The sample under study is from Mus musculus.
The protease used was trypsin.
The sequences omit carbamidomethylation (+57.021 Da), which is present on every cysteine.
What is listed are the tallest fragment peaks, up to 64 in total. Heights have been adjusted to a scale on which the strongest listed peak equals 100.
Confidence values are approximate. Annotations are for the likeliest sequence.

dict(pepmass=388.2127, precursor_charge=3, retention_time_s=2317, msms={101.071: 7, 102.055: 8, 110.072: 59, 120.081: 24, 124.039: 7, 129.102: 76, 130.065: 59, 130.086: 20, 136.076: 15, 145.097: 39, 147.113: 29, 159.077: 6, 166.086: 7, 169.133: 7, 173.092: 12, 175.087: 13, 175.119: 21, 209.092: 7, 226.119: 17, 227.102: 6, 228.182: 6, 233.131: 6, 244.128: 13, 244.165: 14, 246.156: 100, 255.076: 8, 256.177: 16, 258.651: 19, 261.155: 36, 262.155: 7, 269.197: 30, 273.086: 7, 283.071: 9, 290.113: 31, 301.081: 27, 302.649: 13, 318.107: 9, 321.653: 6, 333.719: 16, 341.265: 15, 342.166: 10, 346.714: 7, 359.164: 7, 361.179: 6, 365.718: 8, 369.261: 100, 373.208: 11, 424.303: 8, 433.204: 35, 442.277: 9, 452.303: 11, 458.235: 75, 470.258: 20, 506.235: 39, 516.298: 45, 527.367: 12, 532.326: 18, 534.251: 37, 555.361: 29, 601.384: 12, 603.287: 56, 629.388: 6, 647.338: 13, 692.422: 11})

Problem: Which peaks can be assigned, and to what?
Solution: 147.113: y1; 261.155: y2; 433.204: y4; 534.251: y5; 647.338: y6; 256.177: b2; 369.261: b3; 516.298: b4; 258.651: b4^2; 365.718: b6^2; 129.102: y1-18; 130.086: y1-17; 244.128: y2-17; 120.081: b2-17^2; 228.182: a2; 341.265: a3

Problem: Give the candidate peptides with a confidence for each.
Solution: RVIM(ox)ITGDNK
Estimated probability: 99%

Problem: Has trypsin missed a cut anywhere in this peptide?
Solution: Cleavage was missed after R1, for a total of 1.

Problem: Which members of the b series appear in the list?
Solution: b2, b3, b4 and b6.

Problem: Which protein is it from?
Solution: Sarcoplasmic/endoplasmic reticulum calcium ATPase 1 (Atp2a1, Q8R429), residues 620 to 629 (shared; other genes: 1).